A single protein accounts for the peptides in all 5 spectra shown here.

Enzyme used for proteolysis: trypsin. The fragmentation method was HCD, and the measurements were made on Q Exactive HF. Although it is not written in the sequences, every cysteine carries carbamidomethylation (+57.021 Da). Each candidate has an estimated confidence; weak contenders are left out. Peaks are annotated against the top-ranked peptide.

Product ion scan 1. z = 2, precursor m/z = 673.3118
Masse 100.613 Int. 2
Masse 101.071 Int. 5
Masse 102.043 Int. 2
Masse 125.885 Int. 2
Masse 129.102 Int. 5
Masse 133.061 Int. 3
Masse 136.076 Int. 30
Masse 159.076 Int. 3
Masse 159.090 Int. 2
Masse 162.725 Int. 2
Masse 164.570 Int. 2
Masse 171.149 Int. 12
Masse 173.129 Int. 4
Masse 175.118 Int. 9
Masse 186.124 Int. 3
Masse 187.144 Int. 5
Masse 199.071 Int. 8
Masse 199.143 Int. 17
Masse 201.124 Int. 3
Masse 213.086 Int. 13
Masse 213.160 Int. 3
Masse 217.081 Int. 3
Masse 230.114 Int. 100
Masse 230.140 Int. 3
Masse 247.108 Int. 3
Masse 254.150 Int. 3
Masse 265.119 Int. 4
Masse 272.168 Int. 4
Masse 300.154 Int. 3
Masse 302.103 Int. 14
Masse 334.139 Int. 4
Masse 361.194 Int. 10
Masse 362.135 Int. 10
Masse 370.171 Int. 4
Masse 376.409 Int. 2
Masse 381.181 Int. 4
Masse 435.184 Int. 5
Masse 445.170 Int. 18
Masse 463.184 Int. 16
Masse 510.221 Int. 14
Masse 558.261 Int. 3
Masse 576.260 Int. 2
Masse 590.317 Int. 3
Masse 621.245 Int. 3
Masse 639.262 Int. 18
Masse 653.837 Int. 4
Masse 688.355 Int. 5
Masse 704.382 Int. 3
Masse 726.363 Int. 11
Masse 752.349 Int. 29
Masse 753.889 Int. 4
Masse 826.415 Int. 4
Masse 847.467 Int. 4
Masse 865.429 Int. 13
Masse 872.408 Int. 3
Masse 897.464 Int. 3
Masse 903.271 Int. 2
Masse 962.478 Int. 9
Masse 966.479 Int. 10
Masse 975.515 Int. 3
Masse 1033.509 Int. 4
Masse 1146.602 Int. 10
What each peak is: 136.076 -> imm(Y); 752.349 -> y6; 639.262 -> y5; 463.184 -> b4-18; 510.221 -> y4; 865.429 -> y7; 362.135 -> b3-18; 966.479 -> y8; 199.071 -> b2-18; 688.355 -> y6-64; 129.102 -> y1-18; 381.181 -> y3; 217.081 -> b2; 621.245 -> y5-18; 576.260 -> b5-18
Peptide: ESYTLLEEM[Oxidation]SK
Estimated probability: 99%
Other contenders: none in contention
Probable second peptide in the scan: VVLADGTVVETGGK/2 at m/z 672.87, with 199.143 -> b2; 590.317 -> y6; 962.478 -> y10; 1033.509 -> y11; 1146.602 -> y12

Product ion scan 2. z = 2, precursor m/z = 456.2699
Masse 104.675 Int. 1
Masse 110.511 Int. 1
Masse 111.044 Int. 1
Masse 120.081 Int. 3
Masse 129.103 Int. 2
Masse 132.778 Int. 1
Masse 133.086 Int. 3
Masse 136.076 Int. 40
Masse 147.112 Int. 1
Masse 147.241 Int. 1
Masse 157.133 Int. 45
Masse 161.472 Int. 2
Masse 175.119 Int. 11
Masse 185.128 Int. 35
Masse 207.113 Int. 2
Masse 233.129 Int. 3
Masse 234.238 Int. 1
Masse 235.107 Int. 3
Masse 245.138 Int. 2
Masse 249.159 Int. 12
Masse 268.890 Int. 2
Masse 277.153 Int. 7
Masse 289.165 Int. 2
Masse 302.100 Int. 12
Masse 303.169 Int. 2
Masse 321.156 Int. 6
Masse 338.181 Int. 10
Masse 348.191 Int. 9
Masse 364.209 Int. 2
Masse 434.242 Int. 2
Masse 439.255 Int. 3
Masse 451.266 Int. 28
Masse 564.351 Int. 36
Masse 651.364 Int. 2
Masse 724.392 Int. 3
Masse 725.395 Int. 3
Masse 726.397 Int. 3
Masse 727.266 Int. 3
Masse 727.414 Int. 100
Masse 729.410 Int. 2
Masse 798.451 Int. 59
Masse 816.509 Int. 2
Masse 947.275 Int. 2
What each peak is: 727.414 -> y5; 798.451 -> y6; 157.133 -> a2; 136.076 -> imm(Y); 564.351 -> y4; 185.128 -> b2; 451.266 -> y3; 249.159 -> internal YL-28; 175.119 -> y1; 338.181 -> y2; 348.191 -> b3; 277.153 -> internal YL; 321.156 -> y2-17; 235.107 -> internal AY; 207.113 -> internal AY-28; 434.242 -> y3-17; 364.209 -> y5(2+)
Peptide: IAYLLYR
Estimated probability: 99%
Other contenders: none in contention

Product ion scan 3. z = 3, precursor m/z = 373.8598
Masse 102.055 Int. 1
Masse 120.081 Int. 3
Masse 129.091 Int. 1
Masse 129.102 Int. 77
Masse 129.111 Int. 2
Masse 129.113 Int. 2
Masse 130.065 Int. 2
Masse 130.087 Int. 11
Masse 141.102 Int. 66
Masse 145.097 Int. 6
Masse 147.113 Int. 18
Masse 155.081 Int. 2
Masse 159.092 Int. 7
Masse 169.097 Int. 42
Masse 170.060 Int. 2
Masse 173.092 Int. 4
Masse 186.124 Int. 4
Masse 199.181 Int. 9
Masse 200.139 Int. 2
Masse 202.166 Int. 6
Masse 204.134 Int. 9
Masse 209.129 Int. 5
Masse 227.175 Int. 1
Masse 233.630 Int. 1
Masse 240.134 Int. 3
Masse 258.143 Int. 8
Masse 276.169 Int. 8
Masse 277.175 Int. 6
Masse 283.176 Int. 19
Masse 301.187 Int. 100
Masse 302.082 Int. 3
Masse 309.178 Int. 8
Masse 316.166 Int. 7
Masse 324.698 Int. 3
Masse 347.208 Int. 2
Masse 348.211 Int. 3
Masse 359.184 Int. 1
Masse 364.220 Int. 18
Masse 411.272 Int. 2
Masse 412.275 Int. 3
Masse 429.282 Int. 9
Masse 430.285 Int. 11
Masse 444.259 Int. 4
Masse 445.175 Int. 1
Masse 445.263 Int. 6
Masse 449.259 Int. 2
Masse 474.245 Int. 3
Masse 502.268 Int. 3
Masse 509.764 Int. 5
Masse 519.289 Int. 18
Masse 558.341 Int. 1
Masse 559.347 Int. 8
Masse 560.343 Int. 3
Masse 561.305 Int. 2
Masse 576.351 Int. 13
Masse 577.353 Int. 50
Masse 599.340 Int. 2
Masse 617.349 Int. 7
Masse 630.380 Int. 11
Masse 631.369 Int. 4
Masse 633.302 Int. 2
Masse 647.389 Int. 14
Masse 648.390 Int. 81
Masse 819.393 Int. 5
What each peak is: 301.187 -> b3; 129.102 -> y1-18; 283.176 -> b3-18; 147.113 -> y1; 130.087 -> y1-17; 258.143 -> y2-18; 159.092 -> imm(W); 145.097 -> a2; 819.393 -> y6; 509.764 -> y8(2+); 173.092 -> b2; 474.245 -> y7(2+); 561.305 -> y4; 155.081 -> b2-18; 102.055 -> imm(E); 445.175 -> internal EEW
Peptide: TAKEEWVEK
Estimated probability: 99%
Other contenders: none in contention

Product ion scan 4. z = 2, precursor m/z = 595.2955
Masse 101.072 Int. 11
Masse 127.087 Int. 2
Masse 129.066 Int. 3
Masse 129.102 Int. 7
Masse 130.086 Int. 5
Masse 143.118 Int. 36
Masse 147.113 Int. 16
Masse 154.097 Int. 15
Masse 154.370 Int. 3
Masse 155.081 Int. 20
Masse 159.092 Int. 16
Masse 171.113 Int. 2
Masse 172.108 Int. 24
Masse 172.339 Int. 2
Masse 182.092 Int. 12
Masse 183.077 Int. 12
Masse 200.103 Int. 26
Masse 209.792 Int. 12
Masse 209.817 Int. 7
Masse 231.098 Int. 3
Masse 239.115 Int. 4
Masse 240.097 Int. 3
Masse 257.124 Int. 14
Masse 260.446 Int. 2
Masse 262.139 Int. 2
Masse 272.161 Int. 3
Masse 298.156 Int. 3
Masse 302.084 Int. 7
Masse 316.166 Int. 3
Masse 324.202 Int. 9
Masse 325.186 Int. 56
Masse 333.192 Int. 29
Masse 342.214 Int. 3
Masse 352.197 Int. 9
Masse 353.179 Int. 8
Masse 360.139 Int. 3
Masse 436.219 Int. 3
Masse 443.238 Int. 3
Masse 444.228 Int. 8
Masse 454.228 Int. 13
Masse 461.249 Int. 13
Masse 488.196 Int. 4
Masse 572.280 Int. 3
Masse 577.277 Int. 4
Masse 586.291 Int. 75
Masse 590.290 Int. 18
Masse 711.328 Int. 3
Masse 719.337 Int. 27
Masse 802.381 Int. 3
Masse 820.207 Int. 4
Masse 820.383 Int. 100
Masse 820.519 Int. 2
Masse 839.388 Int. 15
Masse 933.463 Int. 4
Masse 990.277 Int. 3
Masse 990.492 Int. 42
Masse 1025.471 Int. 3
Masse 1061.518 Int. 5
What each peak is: 820.383 -> y6; 586.291 -> parent-18(2+); 990.492 -> y8; 143.118 -> internal GI-28; 333.192 -> y2; 719.337 -> y5; 200.103 -> b2; 172.108 -> a2; 590.290 -> y4; 159.092 -> imm(W); 147.113 -> y1; 839.388 -> b8-18; 257.124 -> b3; 461.249 -> y3; 454.228 -> b5-17; 183.077 -> b2-17; 182.092 -> b2-18; 101.072 -> a1; 352.197 -> b4-18; 353.179 -> b4-17; 444.228 -> y3-17; 129.102 -> y1-18; 130.086 -> y1-17; 1061.518 -> y9; 239.115 -> b3-18; 488.196 -> internal TEEQ; 933.463 -> y7; 443.238 -> y3-18; 1025.471 -> b9-18; 572.280 -> y4-18; 802.381 -> y6-18; 360.139 -> internal TEE; 129.066 -> internal AG; 711.328 -> b7-18; 316.166 -> y2-17; 231.098 -> internal TE; 272.161 -> internal GIT; 240.097 -> b3-17; 171.113 -> internal GI
Peptide: QAGITEEQWK
Estimated probability: 99%
Other contenders: none in contention

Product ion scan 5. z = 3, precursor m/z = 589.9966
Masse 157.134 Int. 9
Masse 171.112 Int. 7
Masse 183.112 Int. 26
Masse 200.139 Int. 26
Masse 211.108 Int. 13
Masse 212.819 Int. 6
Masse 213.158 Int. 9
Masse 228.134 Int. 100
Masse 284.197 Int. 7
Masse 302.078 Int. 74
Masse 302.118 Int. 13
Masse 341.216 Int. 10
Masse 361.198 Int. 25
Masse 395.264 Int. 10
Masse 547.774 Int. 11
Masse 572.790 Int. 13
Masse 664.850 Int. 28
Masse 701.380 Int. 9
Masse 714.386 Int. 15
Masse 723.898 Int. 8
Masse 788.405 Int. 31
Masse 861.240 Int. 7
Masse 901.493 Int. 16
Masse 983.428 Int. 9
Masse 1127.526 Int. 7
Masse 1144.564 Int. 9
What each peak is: 228.134 -> b2; 788.405 -> y6; 664.850 -> y11(2+); 200.139 -> a2; 901.493 -> y7; 714.386 -> y12(2+); 572.790 -> y9(2+); 211.108 -> b2-17; 341.216 -> b3; 1144.564 -> y9; 701.380 -> y5; 213.158 -> internal IV; 284.197 -> internal IVA; 171.112 -> internal VA
Peptide: LNIVALNELSHLFER
Estimated probability: 99%
Other contenders: none in contention

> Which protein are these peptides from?
ATP-dependent DNA helicase (BSQ49_01095, A0A3S6QM28, Liquorilactobacillus hordei).

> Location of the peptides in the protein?
IAYLLYR (244-250), TAKEEWVEK (399-407), QAGITEEQWK (481-490), ESYTLLEEMSK (572-582), LNIVALNELSHLFER (741-755).

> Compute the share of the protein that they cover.
Covered residues: 52/766 (7%).